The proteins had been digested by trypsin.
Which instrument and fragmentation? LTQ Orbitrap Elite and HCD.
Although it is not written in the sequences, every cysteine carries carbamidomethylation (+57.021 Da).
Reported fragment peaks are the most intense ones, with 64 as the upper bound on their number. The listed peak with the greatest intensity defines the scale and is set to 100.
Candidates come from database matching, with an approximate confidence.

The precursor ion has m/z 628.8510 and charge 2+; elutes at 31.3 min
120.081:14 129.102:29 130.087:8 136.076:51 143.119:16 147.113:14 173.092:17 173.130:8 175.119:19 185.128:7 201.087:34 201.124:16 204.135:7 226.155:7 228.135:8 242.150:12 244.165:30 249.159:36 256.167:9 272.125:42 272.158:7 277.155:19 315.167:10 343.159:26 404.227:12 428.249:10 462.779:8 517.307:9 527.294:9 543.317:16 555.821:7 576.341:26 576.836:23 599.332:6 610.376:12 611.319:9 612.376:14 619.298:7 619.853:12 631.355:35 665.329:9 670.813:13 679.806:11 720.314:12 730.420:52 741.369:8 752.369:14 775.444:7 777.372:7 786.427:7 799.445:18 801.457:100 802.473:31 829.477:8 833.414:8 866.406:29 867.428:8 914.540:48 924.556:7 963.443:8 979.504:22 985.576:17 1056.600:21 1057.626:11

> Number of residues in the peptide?
Peptide length = 13 residues.

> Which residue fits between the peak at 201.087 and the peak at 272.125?
Gap: 71.038 | Match: alanine (A) | Residue mass: 71.037

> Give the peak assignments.
801.457 is y8, 730.420 is y7, 914.540 is y9, 272.125 is b3, 631.355 is y6, 201.087 is b2, 343.159 is b4, 1056.600 is y11, 175.119 is y1, 173.092 is a2, 985.576 is y10, 619.853 is prec-H2O++, 404.227 is y4, 315.167 is a4, 517.307 is y5, 256.167 is internal AAL, 272.158 is internal ISA

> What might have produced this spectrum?
1. AQ[Deamidated]AALAVNISAAR | high, 99%

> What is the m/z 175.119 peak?
The signal at m/z 175.119 corresponds to y1, namely the last residue (R), charge 1+.

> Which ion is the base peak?
Peak at m/z 801.457, assigned y8: the last 8 residues (AVNISAAR), charge 1+.

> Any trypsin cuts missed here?
None present.